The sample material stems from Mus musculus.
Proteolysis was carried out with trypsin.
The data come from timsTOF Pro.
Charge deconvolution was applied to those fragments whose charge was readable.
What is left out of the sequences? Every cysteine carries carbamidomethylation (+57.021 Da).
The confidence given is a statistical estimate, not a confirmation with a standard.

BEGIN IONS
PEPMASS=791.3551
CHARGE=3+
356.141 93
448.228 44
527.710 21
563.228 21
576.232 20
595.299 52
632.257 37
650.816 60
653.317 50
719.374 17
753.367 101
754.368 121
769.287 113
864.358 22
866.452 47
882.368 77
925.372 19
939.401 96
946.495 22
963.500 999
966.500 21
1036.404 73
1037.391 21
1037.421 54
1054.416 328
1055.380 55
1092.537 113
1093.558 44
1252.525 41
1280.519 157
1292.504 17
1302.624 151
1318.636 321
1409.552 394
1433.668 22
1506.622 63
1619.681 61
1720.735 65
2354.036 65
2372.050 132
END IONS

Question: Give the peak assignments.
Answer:
y3 448.23
y4 595.30
y6 753.37
y7 866.45
y8 963.50
y9 1092.54
y11 1318.64
y12 1433.67
b7 769.29
b8 882.37
b9 939.40
b10 1054.42
b10^2 527.71
b11^2 576.23
b12 1280.52
b13 1409.55
b14 1506.62
b15 1619.68
b16 1720.74
y8-17 946.50
y11-18^2 650.82
b8-18 864.36
b10-18 1036.40
a12 1252.53
prec 2372.05
internal-PEE 356.14

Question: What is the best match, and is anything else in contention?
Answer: EGGHSDWLGDPEEPLTGFSWR
Probability: 0.99

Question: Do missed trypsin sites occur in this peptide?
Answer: Zero.

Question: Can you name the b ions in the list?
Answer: b7, b8, b9, b10, b11, b12, b13, b14, b15 and b16.

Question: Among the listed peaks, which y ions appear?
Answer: y3, y4, y6, y7, y8, y9, y11 and y12.